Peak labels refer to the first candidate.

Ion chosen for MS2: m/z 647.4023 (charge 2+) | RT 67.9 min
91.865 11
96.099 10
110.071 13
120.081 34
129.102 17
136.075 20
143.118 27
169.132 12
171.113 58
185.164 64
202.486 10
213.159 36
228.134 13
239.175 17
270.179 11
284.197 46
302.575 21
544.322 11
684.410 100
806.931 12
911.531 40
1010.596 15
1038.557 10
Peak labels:
* 684.410 = y6
* 911.531 = y9
* 1010.596 = y10
* 171.113 = b2
* 284.197 = b3
* 129.102 = y1-H2O
* 143.118 = a2
* 185.164 = int. VL-CO
* 213.159 = int. VL
* 228.134 = int. VGA
* 270.179 = int. LVG
Best candidate: AVLVGAVPPLMVK
Probability: 90%
Competing matches: none close
PTMs: none; Error: +0.8 ppm; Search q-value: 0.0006; Protein: AB hydrolase-1 domain-containing protein (ASPBRDRAFT_49006, A0A1L9U3X5); Location: 118-130; Observed mass: 1292.790 Da; Stretches of unproven order: A1-V2, G5-V7, P8-K13

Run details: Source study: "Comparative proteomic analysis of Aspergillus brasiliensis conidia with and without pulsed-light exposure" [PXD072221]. Sample source (organism): Aspergillus brasiliensis CBS 101740. Experimental condition: strain: CBS 101740; material: conidia; treatment: pulsed light; dose: 1.24 J/cm2. The peptides come from proteins digested with trypsin. Measurements were performed with Q Exactive HF as the instrument.